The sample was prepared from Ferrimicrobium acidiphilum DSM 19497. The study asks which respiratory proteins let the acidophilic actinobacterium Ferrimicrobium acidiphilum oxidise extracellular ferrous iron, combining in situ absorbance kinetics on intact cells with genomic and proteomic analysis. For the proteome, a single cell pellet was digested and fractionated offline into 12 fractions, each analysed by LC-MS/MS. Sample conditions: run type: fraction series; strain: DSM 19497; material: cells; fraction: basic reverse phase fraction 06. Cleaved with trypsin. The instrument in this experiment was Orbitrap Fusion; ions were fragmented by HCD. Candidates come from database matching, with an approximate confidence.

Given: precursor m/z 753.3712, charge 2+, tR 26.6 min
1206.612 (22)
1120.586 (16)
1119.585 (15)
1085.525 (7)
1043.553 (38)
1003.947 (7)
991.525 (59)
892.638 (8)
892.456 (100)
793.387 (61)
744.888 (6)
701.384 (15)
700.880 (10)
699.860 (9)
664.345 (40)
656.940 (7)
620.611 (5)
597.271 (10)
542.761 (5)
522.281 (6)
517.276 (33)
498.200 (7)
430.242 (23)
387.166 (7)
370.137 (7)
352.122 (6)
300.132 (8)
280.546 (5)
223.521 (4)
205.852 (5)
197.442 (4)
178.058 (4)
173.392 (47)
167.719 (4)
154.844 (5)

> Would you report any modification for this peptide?
No, none.

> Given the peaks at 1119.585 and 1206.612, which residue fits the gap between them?
The spacing of 87.027 matches serine (S), whose residue mass is 87.032.

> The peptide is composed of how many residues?
15 amino acid residues.

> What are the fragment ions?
{"y4": 430.24, "y5 +S": 517.28, "y6 +F": 664.35, "y7 +E": 793.39, "y8 +V": 892.46, "y9 +V": 991.53, "y10 +Q": 1119.59, "y11 +S": 1206.61, "b4": 300.13, "b5 +S": 387.17, "b5-17": 370.14, "b6-17": 498.20, "b7-17": 597.27, "y10 isotope": 1120.59}

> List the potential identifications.
AGGNSQVVEFSPTGR
Chance of being right: 99%

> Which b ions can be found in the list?
b4 and b5.